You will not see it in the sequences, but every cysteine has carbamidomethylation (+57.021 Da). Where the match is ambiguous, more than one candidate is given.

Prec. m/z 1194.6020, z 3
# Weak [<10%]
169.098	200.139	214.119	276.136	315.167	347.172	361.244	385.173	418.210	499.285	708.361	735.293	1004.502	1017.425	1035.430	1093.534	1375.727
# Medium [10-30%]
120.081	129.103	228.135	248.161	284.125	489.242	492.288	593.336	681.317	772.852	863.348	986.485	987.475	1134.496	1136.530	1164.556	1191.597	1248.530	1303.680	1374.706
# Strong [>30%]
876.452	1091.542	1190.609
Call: KDMSDSAQTAVNLGSGLIAGFAAAIVSQPADTM(ox)LSK
Match probability: 60%
Precursor neutral mass: 3580.784 Da
Assigned peaks: b(7) = 735.293, b(8) +Q = 863.348, b(10) +TA = 1035.430, b(11) +V = 1134.496, b(12) +N = 1248.530, b(13) 2+ +L = 681.317, b(10)-H2O = 1017.425, b(16)-H2O 2+ = 772.852, a(3) = 347.172, imm F = 120.081

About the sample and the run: Species of origin: Neurospora crassa. enzyme=trypsin. Data acquired on Q Exactive.